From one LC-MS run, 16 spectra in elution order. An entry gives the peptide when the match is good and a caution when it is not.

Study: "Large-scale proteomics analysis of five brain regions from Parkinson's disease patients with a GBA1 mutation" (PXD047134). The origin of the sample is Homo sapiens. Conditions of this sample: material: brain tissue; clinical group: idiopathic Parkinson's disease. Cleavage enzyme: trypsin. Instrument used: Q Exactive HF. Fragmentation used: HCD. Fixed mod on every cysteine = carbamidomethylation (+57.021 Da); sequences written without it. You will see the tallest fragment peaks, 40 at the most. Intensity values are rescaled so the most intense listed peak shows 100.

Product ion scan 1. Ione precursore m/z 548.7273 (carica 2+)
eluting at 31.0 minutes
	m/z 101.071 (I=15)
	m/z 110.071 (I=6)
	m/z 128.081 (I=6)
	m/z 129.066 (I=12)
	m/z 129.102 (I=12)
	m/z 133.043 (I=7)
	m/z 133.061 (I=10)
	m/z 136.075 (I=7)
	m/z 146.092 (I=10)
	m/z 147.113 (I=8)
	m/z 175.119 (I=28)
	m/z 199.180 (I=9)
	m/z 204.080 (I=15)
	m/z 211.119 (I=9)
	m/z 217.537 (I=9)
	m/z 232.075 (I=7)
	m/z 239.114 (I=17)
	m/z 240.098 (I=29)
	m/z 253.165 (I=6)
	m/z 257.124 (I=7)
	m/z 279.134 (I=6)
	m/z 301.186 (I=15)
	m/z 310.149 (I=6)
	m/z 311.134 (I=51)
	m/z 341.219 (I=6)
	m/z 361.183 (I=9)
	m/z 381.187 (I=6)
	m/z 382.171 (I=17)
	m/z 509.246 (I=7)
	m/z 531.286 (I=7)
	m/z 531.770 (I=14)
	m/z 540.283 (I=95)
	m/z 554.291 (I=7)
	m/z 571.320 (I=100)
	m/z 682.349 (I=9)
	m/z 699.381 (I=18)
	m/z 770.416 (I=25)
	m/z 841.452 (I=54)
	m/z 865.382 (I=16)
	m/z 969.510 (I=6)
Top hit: CASSNWSER
Certainty: 0.90
Measured neutral mass: 1095.440 Da
Residues whose order the peaks leave open: C1-A2, S3-E8
Peak labels:
175.12: y1
865.38: y7
204.08: a2
232.08: b2
133.04: a1

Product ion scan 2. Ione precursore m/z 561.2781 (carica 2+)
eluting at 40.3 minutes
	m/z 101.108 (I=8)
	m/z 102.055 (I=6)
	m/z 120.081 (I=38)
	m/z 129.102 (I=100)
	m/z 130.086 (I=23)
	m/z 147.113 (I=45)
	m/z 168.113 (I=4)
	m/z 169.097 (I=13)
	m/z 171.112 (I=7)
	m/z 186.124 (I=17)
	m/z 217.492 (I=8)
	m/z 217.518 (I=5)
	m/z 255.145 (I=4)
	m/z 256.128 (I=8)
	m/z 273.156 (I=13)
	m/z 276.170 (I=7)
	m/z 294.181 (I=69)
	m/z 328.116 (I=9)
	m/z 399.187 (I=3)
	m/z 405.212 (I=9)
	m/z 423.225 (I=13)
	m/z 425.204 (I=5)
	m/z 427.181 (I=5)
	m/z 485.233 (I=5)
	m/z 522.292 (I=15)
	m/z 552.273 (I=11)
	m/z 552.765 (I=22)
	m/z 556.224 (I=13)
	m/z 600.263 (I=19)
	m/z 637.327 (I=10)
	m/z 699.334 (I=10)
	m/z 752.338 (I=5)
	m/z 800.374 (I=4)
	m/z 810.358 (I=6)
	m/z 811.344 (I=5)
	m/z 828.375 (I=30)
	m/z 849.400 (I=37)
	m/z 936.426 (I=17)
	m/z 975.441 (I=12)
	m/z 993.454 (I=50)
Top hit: KGSPDDVEFK
Certainty: 0.99
Measured neutral mass: 1120.542 Da
Residues whose order the peaks leave open: P4-D5
Peak labels:
129.10: y1-H2O
294.18: y2
993.45: y9
147.11: y1
120.08: Imm-F
849.40: y7
828.38: b8
130.09: y1-NH3
552.77: precursor-NH3 2+
600.26: b6
186.12: b2
936.43: y8
522.29: y4
169.10: b2-NH3
423.23: y3
273.16: b3
556.22: PDDVE internal
975.44: b9
552.27: precursor-H2O 2+
699.33: b7
405.21: y3-H2O
328.12: PDD internal
101.11: a1
256.13: b3-NH3
276.17: y2-H2O
102.06: Imm-E
810.36: b8-H2O
811.34: b8-NH3
427.18: PDDV internal
485.23: b5
425.20: y7 2+
168.11: b2-H2O
800.37: a8
255.15: b3-H2O

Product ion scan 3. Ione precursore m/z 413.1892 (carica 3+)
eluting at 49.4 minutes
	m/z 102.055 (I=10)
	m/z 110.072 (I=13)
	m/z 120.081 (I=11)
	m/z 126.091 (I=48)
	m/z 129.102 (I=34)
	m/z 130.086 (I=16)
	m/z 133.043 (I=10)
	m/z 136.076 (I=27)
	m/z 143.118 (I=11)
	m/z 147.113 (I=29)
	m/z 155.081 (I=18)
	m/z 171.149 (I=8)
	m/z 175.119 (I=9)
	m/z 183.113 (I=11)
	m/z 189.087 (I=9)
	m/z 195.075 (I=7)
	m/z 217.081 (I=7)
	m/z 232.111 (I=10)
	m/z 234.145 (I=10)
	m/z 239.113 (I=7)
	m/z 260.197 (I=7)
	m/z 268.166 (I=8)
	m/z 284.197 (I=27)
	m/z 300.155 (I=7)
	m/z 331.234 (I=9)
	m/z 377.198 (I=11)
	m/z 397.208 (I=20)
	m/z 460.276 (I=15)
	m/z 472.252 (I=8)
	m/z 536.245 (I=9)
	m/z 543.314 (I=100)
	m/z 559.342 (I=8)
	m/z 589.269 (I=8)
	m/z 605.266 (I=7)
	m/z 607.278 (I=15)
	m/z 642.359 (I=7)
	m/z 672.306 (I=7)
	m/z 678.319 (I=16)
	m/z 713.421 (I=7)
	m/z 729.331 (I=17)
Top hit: EM(ox)IDKWEDR
Certainty: 0.90
Measured neutral mass: 1236.546 Da
Residues whose order the peaks leave open: E1-K5, W6-D8
Peak labels:
102.06: a1
175.12: y1
605.27: y4

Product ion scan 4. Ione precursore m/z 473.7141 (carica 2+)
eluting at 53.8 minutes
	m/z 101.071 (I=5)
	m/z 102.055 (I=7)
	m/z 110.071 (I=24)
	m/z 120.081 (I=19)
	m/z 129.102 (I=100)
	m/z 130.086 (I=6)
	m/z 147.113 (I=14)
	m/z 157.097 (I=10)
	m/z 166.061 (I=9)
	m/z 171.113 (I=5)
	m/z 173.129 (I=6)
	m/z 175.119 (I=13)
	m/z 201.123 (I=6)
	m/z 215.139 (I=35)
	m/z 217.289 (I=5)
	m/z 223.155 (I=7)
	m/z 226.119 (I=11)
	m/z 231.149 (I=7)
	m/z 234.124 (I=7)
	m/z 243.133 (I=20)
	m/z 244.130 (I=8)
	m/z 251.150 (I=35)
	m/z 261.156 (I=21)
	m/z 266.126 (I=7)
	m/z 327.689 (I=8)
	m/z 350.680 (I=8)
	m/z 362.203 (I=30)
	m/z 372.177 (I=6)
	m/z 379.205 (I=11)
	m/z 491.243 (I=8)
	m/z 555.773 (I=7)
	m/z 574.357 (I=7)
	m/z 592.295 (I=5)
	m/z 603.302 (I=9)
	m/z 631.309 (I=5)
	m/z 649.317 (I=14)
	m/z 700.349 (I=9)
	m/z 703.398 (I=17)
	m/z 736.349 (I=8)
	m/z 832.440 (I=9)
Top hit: MDPGWGQR
Certainty: 0.90
Measured neutral mass: 945.414 Da
Residues whose order the peaks leave open: M1-D2, G4-Q7
Peak labels:
175.12: y1
603.30: y5
700.35: y6
350.68: y6 2+
101.07: Imm-Q

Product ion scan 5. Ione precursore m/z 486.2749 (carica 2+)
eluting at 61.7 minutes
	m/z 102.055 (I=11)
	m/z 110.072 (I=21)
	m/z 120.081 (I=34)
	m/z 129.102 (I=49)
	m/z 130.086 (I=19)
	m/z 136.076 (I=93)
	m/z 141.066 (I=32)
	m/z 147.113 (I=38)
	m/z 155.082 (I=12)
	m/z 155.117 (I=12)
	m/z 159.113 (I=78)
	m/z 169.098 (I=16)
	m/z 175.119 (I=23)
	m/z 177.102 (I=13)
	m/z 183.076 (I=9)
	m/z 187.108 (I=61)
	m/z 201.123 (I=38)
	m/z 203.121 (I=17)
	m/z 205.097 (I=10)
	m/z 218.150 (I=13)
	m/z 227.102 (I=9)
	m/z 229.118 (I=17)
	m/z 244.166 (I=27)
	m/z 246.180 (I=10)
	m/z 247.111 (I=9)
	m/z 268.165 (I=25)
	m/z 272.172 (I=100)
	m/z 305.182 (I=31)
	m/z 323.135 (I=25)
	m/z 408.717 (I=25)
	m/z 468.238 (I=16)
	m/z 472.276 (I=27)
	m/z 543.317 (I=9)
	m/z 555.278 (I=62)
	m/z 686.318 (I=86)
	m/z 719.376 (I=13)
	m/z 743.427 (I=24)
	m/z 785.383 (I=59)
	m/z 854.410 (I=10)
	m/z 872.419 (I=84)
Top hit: VESLAPEVK
Certainty: 0.90
Measured neutral mass: 970.535 Da
Residues whose order the peaks leave open: V1-E2, S3-L4, P6-E7
Peak labels:
129.10: y1-H2O
201.12: a2
147.11: y1
472.28: y4
743.43: y7
130.09: y1-NH3
229.12: b2
102.06: Imm-E
246.18: y2
543.32: y5

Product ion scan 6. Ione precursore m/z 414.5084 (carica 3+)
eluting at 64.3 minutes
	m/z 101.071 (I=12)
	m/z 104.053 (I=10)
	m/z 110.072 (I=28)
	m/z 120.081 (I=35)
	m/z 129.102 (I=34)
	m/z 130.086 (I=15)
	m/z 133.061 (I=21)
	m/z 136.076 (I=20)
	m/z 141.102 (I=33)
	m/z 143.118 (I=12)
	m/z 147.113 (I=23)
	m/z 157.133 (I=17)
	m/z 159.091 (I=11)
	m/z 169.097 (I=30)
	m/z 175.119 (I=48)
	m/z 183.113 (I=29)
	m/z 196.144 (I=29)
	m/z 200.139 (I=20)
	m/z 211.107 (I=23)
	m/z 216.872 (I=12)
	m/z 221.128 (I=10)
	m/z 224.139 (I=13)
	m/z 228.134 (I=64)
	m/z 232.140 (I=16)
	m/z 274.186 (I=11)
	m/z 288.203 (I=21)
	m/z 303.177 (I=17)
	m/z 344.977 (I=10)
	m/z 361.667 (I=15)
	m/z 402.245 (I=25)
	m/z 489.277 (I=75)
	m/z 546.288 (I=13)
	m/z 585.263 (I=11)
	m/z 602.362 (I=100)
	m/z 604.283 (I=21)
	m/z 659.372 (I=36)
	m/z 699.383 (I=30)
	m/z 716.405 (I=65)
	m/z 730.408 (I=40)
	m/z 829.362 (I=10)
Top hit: DCIMHGYMSK
Certainty: 0.90
Measured neutral mass: 1240.503 Da
Residues whose order the peaks leave open: D1-M4, G6-S9
Peak labels:
129.10: y1-H2O
110.07: Imm-H
147.11: y1
136.08: Imm-Y
361.67: y6 2+
130.09: y1-NH3
585.26: y5
104.05: Imm-M

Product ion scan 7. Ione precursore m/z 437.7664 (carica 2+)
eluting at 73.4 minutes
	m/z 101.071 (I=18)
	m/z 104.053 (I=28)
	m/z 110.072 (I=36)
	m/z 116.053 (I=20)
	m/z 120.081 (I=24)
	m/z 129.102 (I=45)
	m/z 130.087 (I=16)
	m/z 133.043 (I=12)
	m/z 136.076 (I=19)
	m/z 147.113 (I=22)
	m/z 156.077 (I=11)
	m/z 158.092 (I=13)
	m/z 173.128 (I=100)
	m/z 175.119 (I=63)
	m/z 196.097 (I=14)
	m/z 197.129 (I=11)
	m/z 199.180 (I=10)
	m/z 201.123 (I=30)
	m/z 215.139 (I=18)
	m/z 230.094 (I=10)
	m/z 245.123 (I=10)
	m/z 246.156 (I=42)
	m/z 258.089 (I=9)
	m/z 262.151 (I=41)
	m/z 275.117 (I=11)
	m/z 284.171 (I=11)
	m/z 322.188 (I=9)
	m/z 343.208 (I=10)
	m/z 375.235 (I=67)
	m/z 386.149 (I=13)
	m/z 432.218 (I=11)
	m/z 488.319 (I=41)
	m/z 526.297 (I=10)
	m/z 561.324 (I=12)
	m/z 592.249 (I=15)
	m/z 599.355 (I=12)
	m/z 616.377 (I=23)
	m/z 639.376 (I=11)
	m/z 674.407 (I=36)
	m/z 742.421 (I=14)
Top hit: TVLTLAEK
Certainty: 0.90
Measured neutral mass: 873.518 Da
Residues whose order the peaks leave open: T1-V2, T4-E7
Peak labels:
173.13: a2
129.10: y1-H2O
674.41: y6
201.12: b2
147.11: y1
130.09: y1-NH3
561.32: y5

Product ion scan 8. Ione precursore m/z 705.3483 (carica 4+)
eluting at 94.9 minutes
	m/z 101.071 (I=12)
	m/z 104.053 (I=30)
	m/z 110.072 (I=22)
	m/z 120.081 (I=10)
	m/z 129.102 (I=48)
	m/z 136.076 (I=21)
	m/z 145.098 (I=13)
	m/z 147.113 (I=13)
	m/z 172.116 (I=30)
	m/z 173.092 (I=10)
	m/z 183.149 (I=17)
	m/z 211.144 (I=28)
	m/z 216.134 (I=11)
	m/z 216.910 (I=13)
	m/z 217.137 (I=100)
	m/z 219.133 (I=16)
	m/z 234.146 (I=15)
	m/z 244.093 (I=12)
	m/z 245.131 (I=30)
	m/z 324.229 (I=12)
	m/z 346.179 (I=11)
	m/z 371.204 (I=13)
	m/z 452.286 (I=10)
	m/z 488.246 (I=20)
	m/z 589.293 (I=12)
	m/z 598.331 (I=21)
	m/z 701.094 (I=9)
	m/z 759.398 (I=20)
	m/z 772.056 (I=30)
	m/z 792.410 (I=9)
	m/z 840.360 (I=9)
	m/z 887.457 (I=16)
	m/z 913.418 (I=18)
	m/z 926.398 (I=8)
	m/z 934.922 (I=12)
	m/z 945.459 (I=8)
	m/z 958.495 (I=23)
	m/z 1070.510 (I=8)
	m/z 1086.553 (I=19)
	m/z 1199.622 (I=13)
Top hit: SSDSKPPSCSERPLTLFHTVQSTEK
Certainty: 0.60
Measured neutral mass: 2817.364 Da
Peak labels:
129.10: y1-H2O
772.06: y20 3+
110.07: Imm-H
147.11: y1
101.07: Imm-Q
120.08: Imm-F
792.41: y7
701.09: precursor-NH3 4+
945.46: b17 2+

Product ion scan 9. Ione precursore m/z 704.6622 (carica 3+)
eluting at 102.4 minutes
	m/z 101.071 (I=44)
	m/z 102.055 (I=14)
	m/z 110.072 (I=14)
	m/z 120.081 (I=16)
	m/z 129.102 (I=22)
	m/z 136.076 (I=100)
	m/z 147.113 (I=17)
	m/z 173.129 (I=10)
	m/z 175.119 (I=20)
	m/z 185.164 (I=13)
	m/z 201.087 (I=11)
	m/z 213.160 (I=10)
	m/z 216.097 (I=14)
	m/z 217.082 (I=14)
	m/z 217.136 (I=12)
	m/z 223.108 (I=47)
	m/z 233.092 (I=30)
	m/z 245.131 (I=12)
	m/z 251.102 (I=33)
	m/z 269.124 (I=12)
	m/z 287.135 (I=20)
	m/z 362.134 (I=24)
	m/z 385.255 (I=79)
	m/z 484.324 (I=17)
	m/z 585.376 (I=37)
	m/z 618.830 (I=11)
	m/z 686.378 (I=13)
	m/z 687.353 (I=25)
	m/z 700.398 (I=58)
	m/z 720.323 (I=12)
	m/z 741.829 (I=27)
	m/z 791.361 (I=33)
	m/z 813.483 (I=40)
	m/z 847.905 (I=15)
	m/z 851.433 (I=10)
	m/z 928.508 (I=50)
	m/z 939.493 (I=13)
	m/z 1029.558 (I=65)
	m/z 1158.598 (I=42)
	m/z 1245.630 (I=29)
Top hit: ASQMIVSYDEHEVNNTFK
Certainty: 0.90
Measured neutral mass: 2110.965 Da
Residues whose order the peaks leave open: A1-Q3, S7-H11, E12-F17
Peak labels:
136.08: Imm-Y
101.07: Imm-Q
791.36: y13 2+
741.83: y12 2+
129.10: y1-H2O
287.14: b3
147.11: y1
120.08: Imm-F
847.91: y14 2+
102.06: Imm-E
110.07: Imm-H
269.12: b3-H2O
851.43: y7
Likely co-fragmented peptide: YSETDLDTVPLR/2 at m/z 704.85, with y1 175.12, b2 251.10, y3 385.26, y4 484.32, y5 585.38, y6 700.40, y7 813.48, y8 928.51, y9 1029.56, y10 1158.60, y11 1245.63

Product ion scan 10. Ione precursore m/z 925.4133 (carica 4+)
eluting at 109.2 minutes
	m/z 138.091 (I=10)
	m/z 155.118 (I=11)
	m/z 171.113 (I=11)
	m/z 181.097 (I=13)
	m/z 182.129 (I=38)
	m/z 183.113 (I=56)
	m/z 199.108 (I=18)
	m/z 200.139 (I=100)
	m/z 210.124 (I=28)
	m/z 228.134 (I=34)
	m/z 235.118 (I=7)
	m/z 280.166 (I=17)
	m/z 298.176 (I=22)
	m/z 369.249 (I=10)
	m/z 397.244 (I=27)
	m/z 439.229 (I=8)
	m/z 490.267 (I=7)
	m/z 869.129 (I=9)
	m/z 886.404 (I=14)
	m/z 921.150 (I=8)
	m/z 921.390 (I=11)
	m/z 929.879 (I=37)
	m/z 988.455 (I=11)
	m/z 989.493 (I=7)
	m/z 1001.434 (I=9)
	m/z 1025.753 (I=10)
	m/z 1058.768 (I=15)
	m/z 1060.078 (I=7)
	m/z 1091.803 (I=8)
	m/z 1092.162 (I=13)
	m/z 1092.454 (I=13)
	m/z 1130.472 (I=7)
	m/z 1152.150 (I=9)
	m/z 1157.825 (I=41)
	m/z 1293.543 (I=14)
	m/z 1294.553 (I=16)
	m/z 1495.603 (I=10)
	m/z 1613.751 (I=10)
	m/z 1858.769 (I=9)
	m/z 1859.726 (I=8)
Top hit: QVPTVVIECDDNKENVPHESDYEDSSCLYTR
Certainty: 0.90
Measured neutral mass: 3697.624 Da
Residues whose order the peaks leave open: Q1-V2, P3-T4, I7-V16, P17-E19, S20-D21, S25-L28, Y29-R31
Peak labels:
200.14: a2
1157.83: y29 3+
929.88: y15 2+
228.13: b2
210.12: b2-H2O
397.24: VPTV internal
298.18: VPT internal
199.11: PT internal
280.17: VPT-H2O internal
1294.55: y10 13C
1058.77: y26 3+
886.40: y7
1293.54: y10
181.10: PT-H2O internal
1092.45: y18-NH3 2+
171.11: PT-CO internal
1025.75: y25 3+
1495.60: y12
1001.43: y8
1858.77: y15
921.15: precursor-NH3 4+
1091.80: y27 3+
439.23: y3
1130.47: y9
235.12: PH internal

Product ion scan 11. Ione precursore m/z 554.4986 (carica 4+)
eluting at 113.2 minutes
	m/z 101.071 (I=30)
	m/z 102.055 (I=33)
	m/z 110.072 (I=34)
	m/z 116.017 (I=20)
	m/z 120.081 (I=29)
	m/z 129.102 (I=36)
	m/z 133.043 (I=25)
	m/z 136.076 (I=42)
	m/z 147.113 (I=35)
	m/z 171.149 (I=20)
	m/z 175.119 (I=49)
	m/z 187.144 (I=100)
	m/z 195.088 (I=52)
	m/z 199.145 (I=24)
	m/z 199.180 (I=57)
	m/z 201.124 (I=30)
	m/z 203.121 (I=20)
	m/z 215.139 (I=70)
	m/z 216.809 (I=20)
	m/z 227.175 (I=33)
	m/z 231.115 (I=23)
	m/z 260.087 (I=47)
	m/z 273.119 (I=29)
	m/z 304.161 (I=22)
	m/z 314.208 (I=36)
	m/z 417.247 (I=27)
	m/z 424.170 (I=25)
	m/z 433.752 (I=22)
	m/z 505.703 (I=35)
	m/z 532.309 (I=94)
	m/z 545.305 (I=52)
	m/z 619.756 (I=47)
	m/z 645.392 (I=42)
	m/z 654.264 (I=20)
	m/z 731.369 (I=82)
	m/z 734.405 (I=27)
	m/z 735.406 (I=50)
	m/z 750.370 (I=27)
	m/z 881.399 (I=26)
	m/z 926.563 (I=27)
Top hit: GHDDLGDHYLDCGDLSNALK
Certainty: 0.90
Measured neutral mass: 2213.965 Da
Residues whose order the peaks leave open: G1-H2, D3-H8, L10-D11, C12-D14, S16-L19
Peak labels:
532.31: y5
195.09: b2
619.76: b11 2+
136.08: Imm-Y
645.39: y6
314.21: y3-NH3
129.10: y1-H2O
505.70: b9 2+
147.11: y1
110.07: Imm-H
273.12: SNA internal
424.17: b8 2+
133.04: Imm-C(cam)

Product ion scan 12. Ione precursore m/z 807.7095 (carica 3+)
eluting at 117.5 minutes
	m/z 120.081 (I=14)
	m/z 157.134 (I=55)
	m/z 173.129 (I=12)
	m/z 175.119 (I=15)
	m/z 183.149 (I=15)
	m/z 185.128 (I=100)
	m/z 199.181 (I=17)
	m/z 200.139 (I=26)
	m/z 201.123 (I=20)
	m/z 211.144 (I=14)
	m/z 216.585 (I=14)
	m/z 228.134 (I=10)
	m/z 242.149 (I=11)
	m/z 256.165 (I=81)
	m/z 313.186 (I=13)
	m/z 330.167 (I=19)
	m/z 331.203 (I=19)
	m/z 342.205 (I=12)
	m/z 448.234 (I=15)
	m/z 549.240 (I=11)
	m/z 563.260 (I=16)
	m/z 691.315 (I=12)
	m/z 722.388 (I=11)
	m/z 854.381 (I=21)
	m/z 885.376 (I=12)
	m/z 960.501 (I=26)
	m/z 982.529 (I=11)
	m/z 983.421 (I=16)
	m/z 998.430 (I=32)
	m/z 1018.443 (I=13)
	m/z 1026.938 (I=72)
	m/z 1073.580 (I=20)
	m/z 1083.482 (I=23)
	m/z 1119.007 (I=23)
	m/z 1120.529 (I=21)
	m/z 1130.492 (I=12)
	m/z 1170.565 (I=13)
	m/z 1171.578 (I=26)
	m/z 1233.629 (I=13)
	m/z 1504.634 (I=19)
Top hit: LAALGPEGAHGDTTFEYQDLCR
Certainty: 0.99
Measured neutral mass: 2420.107 Da
Residues whose order the peaks leave open: L1-A2, P6-E7, G8-H10, G11-T14, L20-C21
Peak labels:
185.13: b2
256.17: b3
1026.94: y18 2+
157.13: a2
998.43: y17 2+
1083.48: y19 2+
1119.01: y20 2+
854.38: y6
1504.63: y12
563.26: y4
983.42: y7
175.12: y1
448.23: y3
120.08: Imm-F
313.19: AALG internal
1130.49: y8
885.38: y15 2+
691.32: y5
242.15: ALG internal
549.24: PEGAHG internal

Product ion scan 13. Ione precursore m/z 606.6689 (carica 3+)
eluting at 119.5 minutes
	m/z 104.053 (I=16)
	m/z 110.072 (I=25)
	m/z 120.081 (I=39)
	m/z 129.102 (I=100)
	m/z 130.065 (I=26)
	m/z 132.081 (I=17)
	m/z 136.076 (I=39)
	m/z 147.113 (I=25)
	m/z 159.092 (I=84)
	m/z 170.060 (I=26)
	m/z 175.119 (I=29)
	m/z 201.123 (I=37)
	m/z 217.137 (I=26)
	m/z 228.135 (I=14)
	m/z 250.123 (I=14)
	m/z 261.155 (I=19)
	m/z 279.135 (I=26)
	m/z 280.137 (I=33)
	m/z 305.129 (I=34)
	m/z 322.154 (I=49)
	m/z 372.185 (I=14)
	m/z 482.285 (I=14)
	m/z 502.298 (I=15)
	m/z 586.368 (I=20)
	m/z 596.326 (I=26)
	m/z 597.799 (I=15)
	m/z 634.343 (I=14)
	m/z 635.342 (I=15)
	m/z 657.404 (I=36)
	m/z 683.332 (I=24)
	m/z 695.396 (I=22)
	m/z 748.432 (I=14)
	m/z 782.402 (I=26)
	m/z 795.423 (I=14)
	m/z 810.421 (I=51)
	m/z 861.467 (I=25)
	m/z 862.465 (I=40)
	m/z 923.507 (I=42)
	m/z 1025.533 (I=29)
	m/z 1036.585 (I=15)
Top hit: DIKPDNVLLDVNGHIR
Certainty: 0.99
Measured neutral mass: 1816.985 Da
Residues whose order the peaks leave open: D1-N6, G13-I15
Peak labels:
810.42: y7
923.51: y8
201.12: a2
175.12: y1
782.40: b7
596.33: y5
110.07: Imm-H
683.33: b6
695.40: y6
1036.59: y9
482.29: y4

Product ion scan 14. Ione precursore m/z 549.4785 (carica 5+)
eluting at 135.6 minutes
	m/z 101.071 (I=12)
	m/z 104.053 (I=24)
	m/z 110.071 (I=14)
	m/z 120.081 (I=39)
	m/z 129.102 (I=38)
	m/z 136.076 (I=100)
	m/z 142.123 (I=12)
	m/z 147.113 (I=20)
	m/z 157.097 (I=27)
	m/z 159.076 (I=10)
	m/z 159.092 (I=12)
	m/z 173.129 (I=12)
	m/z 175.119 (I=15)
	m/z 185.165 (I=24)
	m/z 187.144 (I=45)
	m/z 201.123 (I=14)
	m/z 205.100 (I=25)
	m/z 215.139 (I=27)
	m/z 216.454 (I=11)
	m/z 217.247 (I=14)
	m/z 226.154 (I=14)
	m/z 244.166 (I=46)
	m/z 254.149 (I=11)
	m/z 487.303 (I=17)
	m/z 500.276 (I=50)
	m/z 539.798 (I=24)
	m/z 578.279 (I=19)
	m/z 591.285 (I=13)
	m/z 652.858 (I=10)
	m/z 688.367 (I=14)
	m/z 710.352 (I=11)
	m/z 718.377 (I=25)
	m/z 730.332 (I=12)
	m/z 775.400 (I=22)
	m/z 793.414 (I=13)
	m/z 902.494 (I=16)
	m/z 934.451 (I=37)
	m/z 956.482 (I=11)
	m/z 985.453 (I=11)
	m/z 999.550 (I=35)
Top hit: ITMGTLLNSDRDHAFLQFHNSTPK
Certainty: 0.60
Measured neutral mass: 2742.356 Da
Peak labels:
244.17: y2
187.14: a2
120.08: Imm-F
129.10: y1-H2O
215.14: b2
104.05: Imm-M
147.11: y1
110.07: Imm-H
226.15: y2-H2O
101.07: Imm-Q

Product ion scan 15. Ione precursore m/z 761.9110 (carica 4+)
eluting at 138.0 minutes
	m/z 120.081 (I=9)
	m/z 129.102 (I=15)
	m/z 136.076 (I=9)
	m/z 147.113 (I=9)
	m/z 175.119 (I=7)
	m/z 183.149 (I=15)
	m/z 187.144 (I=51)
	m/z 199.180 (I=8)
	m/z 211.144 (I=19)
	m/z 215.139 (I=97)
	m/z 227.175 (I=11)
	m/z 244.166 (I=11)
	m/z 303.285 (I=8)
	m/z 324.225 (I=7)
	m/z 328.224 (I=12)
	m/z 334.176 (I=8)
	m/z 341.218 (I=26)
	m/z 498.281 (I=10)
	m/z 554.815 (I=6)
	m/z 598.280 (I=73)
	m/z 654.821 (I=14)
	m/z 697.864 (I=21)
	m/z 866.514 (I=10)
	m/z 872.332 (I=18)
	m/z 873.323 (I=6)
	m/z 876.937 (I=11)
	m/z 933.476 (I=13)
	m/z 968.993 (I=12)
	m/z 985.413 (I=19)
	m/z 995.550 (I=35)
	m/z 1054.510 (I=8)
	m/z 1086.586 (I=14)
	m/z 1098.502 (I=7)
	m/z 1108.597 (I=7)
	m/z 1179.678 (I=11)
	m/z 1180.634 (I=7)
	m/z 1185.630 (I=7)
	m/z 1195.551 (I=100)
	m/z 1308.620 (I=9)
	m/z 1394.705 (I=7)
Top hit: RPLLLSADELALETQPPEKEDASSLPPK
Certainty: 0.90
Measured neutral mass: 3043.615 Da
Residues whose order the peaks leave open: R1-D8, E13-Q15, P16-L25
Peak labels:
995.55: b9
341.22: y3
697.86: y13 2+
129.10: y1-H2O
933.48: y17 2+
968.99: y18 2+
876.94: y16 2+
244.17: y2
1179.68: b11
866.51: b8
498.28: b9 2+
147.11: y1
1394.71: y13
175.12: b3-H2O 2+
554.82: b10 2+

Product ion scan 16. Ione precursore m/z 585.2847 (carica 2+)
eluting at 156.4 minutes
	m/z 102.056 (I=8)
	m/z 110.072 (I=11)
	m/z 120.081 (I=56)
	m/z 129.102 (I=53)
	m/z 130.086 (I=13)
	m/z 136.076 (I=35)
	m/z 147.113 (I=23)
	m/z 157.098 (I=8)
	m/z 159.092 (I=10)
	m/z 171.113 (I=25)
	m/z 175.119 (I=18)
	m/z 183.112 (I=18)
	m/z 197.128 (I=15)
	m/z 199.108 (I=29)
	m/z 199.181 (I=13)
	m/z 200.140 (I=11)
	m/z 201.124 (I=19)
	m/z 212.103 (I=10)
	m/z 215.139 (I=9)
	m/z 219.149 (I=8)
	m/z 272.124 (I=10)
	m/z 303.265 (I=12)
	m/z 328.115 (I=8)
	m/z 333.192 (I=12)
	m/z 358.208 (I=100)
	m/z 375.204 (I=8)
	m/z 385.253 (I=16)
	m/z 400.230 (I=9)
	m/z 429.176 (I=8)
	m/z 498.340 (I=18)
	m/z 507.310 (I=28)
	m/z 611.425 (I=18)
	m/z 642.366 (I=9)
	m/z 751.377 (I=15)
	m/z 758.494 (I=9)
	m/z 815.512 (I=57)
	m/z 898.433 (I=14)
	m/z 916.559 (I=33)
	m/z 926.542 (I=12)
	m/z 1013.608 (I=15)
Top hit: GDVFGDVFWK
Certainty: 0.90
Measured neutral mass: 1168.555 Da
Residues whose order the peaks leave open: G1-V3, G5-F8
Peak labels:
120.08: Imm-F
129.10: y1-H2O
147.11: y1
751.38: y6
130.09: y1-NH3
333.19: y2
272.12: b3
159.09: Imm-W
Likely co-fragmented peptide: GVPTGFILPIR/2 at m/z 585.36, with b2 157.10, y1 175.12, y3 385.25, y4 498.34, y5 611.43, y6 758.49, y7 815.51, y8 916.56, y9 1013.61